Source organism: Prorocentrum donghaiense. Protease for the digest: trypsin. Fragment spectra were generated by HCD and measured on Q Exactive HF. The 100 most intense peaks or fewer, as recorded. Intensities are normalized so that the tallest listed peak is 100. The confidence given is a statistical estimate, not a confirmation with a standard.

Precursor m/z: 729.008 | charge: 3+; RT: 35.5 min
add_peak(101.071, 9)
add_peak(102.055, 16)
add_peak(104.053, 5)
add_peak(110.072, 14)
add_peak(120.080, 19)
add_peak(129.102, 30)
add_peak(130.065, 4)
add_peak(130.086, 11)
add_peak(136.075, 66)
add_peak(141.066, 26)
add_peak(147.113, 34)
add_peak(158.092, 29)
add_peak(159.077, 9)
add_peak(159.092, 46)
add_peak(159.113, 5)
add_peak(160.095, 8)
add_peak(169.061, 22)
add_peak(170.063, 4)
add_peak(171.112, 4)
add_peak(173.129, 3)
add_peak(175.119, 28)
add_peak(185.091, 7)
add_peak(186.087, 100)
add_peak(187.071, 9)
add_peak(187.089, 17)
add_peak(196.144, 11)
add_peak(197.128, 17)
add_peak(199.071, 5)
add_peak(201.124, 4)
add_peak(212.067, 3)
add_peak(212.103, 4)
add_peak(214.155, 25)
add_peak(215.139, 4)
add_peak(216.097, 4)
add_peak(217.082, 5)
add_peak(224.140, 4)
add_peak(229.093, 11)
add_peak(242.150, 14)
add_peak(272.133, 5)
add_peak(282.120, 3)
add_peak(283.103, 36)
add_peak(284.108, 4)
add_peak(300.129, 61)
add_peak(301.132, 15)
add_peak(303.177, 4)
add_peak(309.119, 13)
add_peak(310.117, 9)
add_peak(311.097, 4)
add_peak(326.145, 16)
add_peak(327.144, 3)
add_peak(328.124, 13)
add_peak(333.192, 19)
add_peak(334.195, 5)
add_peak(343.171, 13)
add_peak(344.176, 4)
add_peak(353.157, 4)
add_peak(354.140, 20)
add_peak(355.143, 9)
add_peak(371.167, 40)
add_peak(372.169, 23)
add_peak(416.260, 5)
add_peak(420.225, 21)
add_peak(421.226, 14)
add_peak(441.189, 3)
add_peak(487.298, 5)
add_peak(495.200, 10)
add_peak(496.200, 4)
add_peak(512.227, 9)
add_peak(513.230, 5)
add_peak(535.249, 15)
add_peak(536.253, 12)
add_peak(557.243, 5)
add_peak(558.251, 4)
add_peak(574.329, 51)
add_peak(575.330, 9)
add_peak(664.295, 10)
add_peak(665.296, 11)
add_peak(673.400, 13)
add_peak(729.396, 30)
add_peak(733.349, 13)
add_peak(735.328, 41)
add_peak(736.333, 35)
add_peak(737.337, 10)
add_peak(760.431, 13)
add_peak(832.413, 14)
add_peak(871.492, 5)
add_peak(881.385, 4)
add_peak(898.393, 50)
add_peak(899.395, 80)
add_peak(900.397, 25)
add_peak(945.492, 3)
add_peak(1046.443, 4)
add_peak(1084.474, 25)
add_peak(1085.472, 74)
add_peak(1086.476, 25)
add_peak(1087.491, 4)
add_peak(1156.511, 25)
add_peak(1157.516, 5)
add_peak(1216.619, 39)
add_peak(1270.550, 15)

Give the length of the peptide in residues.
The peptide has 19 residues.

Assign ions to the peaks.
y1 (175.119) | y2 (303.177) | y3 (416.260) | y4 (487.298) | y5 (574.329) | y6 (673.400) | y7 (760.431) | b2 (187.071) | b9 (1046.443) | y1-NH3 (158.092) | b2-H2O (169.061) | a2 (159.077) | Q immonium (101.071) | E immonium (102.055) | H immonium (110.072) | Y immonium (136.075) | b2-H2O M+1 (170.063) | y5 M+1 (575.330)

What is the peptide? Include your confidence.
ADYETLHTDYSESVSALQR - firm, 99%